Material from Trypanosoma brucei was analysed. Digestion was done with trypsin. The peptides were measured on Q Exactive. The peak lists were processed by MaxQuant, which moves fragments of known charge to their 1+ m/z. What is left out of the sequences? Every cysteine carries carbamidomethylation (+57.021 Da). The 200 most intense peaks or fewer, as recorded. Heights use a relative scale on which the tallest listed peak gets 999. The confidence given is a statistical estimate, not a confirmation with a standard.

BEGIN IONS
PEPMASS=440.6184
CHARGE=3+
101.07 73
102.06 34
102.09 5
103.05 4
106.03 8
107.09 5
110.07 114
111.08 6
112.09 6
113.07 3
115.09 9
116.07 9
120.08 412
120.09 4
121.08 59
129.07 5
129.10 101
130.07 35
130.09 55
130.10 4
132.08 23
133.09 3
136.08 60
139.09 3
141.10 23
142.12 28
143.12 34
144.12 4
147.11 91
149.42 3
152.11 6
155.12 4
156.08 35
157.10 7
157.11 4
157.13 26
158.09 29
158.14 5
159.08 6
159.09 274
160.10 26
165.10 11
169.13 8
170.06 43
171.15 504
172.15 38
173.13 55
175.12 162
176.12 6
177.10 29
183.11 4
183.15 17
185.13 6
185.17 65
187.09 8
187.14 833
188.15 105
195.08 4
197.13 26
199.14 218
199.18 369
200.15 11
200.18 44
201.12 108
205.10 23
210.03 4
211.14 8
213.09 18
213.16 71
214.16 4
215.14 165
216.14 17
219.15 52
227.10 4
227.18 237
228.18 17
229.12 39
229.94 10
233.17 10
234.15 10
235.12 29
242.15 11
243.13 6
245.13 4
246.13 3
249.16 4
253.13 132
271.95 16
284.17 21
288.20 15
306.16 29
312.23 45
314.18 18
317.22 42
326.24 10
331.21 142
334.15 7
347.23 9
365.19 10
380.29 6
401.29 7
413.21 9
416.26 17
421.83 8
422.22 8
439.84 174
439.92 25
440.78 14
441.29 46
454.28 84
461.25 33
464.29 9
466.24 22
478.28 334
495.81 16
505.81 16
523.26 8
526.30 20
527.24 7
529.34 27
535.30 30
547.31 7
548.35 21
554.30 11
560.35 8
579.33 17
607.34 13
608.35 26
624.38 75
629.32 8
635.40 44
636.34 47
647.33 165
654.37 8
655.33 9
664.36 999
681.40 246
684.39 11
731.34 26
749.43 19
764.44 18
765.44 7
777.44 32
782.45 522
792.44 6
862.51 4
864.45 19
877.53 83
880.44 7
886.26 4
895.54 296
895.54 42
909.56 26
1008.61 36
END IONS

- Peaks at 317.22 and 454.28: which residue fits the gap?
  Peak-to-peak difference 137.06; matches histidine (H), residue mass 137.06.

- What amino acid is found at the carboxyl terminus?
  Residue: lysine (K).

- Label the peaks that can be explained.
  147.11 → y1 +K
317.22 → y3 +GL
454.28 → y4 +H
681.40 → y7 +GGI
782.45 → y8 +T
895.54 → y9 +L
199.14 → b2 +VV
312.23 → b3 +L
129.10 → y1-18
130.09 → y1-17
764.44 → y8-18
877.53 → y9-18
495.81 → y10-18^2+
171.15 → a2
326.24 → int VLL
365.19 → int GGIH
110.07 → immonium H
111.08 → immonium H M+1
172.15 → a2 M+1
200.15 → b2 M+1
765.44 → y8-18 M+1

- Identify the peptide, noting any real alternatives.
  VVLLLTGGIHGLK
Confidence in the match: firm

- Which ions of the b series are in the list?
  b2 and b3.

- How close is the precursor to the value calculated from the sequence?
  Error -0.2 ppm vs. calculated m/z 440.6185.

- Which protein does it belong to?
  Dynein heavy chain, putative (Tb03.27F10.490, Q57WX6), residues 1005 to 1017.